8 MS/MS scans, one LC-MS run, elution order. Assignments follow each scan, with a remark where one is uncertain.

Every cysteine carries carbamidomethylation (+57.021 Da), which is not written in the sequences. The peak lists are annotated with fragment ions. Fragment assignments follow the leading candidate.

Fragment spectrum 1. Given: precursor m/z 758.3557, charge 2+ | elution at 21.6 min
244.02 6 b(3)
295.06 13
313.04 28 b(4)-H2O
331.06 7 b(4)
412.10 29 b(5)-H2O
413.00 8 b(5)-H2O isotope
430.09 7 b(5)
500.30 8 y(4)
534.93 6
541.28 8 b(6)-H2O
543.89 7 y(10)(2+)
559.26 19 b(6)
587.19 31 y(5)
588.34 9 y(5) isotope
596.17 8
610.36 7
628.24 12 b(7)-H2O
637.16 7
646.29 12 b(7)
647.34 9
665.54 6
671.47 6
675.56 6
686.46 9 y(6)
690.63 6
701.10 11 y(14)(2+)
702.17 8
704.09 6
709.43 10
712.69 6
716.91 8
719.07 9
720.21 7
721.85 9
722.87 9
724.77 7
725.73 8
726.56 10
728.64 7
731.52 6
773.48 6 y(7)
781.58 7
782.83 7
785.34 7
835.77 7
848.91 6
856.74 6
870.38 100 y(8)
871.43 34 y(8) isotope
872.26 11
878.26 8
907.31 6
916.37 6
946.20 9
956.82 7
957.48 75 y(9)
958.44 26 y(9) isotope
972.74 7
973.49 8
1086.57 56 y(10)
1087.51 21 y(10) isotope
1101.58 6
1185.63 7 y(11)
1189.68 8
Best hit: [Formyl]-SAGSVESPSVSSTHR, probability 0.80; S[Formyl]AGSVESPSVSSTHR, probability 0.10
Too few site-determining ions to place the modification firmly.

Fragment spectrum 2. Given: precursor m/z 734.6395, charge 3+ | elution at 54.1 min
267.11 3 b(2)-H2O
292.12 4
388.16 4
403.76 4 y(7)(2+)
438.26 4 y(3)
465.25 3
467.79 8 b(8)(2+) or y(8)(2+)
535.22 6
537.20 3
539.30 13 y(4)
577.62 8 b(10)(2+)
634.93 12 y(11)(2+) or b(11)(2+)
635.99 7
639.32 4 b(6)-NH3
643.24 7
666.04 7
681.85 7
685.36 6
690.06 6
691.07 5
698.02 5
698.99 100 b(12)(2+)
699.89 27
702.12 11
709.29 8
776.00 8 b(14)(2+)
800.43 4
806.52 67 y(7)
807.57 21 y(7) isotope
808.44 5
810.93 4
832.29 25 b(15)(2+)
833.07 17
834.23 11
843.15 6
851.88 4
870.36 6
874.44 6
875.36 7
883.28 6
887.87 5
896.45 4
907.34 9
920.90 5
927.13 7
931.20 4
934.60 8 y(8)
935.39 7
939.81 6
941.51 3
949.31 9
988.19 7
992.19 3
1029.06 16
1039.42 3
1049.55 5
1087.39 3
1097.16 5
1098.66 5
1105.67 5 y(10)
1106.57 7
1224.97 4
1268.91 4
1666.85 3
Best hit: M[Oxidation]HS[Dehydrated]MNGFMYGNQPGLTMCK, probability 0.50; MHS[Dehydrated]M[Oxidation]NGFMYGNQPGLTMCK, probability 0.30; MHS[Dehydrated]MNGFM[Oxidation]YGNQPGLTMCK, probability 0.10
Too few site-determining ions to place the modification firmly.

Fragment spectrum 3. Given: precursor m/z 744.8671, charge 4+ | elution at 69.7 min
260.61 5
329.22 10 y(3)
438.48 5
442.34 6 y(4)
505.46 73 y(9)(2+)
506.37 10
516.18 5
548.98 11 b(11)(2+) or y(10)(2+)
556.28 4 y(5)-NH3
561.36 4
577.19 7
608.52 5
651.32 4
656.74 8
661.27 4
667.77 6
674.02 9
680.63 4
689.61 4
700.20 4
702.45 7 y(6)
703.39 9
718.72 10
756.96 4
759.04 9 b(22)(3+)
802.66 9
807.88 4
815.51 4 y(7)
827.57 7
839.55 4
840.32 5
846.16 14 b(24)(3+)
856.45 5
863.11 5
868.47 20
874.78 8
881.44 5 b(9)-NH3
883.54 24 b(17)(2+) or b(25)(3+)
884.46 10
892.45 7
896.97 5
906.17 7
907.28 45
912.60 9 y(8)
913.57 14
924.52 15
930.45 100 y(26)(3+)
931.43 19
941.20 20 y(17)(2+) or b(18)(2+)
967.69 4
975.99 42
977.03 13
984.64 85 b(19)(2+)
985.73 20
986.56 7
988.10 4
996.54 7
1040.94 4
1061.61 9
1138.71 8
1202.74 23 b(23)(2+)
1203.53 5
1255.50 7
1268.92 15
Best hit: GMAD[Dehydrated]QDGLKPTIDKPSEDSPPLEMLGPR, probability 0.30; GMADQD[Dehydrated]GLKPTIDKPSEDSPPLEMLGPR, probability 0.30; GMADQDGLKPT[Dehydrated]IDKPSEDSPPLEMLGPR, probability 0.10
Too few site-determining ions to place the modification firmly.

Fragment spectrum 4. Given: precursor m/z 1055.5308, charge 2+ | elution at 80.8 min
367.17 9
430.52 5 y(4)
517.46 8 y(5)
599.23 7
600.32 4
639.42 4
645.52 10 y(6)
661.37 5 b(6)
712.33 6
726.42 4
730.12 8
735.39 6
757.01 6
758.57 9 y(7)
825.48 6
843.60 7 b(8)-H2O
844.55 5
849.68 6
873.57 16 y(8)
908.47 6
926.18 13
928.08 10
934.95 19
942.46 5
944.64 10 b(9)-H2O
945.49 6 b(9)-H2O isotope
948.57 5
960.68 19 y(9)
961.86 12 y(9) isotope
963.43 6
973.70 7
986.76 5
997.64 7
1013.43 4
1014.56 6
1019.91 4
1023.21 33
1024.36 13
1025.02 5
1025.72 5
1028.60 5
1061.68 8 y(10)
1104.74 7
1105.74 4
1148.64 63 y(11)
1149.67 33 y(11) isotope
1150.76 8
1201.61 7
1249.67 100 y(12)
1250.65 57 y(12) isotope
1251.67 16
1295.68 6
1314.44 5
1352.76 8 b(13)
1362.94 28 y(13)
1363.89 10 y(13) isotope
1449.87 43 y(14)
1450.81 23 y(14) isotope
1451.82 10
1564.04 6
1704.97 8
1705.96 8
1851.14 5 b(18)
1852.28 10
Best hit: YED[Dehydrated]GTLSLTSTSDLQSGIIK, probability 0.40; YEDGT[Dehydrated]LSLTSTSDLQSGIIK, probability 0.30; YE[Dehydrated]DGTLSLTSTSDLQSGIIK, probability 0.15
Too few site-determining ions to place the modification firmly.

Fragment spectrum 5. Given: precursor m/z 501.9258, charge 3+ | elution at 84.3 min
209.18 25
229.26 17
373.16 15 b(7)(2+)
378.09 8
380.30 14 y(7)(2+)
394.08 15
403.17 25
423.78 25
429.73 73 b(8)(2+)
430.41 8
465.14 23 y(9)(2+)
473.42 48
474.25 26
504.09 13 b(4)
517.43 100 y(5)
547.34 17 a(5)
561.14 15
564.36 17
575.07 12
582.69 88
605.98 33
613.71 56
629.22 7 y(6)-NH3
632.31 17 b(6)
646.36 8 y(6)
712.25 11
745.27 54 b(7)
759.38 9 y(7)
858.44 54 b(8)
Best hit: VCPFAGILEN[Deamidated]GAVR, probability 0.90

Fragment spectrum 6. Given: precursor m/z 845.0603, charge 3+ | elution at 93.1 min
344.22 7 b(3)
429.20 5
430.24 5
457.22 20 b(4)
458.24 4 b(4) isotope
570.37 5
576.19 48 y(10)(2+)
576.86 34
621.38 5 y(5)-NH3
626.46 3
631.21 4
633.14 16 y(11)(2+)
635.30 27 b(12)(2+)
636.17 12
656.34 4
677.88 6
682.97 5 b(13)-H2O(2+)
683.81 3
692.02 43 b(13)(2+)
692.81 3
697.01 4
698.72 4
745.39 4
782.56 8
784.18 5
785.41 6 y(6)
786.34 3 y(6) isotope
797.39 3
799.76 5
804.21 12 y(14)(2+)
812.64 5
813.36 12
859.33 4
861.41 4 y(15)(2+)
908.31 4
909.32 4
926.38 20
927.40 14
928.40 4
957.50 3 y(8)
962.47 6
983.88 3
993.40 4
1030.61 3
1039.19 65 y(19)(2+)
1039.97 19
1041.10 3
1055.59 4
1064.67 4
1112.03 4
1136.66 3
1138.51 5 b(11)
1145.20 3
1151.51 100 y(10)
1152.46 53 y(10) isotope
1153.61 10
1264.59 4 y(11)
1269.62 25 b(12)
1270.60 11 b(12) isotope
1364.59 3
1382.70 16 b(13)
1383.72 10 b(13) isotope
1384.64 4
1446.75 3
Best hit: TLEIPGNSDPNMIPD[Dehydrated]GDFNSYVR, probability 0.30; TLEIPGNSDPNMIPDGD[Dehydrated]FNSYVR, probability 0.05
Too few site-determining ions to place the modification firmly.

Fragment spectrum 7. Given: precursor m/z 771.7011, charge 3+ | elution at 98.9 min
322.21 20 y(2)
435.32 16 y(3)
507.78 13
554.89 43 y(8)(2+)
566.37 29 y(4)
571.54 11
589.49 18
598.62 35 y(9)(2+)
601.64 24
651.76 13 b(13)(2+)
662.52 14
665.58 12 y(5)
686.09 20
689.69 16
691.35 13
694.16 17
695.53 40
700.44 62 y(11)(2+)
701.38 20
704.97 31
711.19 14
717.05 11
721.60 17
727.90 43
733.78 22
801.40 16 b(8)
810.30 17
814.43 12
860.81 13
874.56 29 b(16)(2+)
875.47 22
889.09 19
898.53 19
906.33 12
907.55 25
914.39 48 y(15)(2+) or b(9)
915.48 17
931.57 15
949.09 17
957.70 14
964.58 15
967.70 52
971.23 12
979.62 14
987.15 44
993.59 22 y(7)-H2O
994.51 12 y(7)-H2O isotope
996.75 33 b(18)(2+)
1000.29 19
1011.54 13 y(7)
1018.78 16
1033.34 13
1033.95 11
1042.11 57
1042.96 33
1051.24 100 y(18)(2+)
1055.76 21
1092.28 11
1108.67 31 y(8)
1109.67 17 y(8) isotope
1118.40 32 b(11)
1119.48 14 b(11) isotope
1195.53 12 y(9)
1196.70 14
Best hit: IVEGSDAEIGM[Oxidation]SPW[Dioxidation]QVMLFR, probability 0.85

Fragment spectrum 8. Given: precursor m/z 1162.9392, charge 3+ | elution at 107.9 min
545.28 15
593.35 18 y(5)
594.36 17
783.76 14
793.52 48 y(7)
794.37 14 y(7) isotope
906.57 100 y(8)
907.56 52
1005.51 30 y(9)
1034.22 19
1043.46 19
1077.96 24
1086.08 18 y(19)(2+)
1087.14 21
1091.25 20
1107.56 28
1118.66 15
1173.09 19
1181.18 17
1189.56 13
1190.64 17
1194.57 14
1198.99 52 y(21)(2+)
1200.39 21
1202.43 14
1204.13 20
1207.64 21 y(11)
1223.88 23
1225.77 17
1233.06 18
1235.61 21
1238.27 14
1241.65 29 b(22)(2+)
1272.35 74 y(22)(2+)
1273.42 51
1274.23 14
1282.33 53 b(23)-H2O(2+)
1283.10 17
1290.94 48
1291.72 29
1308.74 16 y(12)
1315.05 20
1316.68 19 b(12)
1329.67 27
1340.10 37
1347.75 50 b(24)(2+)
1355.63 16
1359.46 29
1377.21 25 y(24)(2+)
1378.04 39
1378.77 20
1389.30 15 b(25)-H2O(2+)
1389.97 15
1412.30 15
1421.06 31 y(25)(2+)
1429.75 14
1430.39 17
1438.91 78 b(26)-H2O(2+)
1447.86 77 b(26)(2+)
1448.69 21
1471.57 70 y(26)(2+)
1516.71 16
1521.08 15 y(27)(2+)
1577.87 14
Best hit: LFGEVTSPLFPKPYPNN[Deamidated]FETTTVITVPTGYR, probability 0.45; LFGEVTSPLFPKPYPN[Deamidated]NFETTTVITVPTGYR, probability 0.35
Too few site-determining ions to place the modification firmly.

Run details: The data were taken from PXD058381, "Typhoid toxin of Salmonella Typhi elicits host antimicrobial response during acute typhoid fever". Sample organism: Homo sapiens. Plasma immunodepleted of 14 abundant proteins (MARS-14), acetone precipitated, S-Trap trypsin digestion; nanoLC (125 min gradient, C18) on Orbitrap Elite, label-free quantification with MaxQuant. Recorded for this sample: material: blood plasma, immunodepleted of 14 abundant proteins. Protein digestion was performed with trypsin. The measurements used LTQ Orbitrap Elite as the mass spectrometer and CID for fragmentation. Low-resolution MS/MS; allow 0.5 m/z on fragment masses.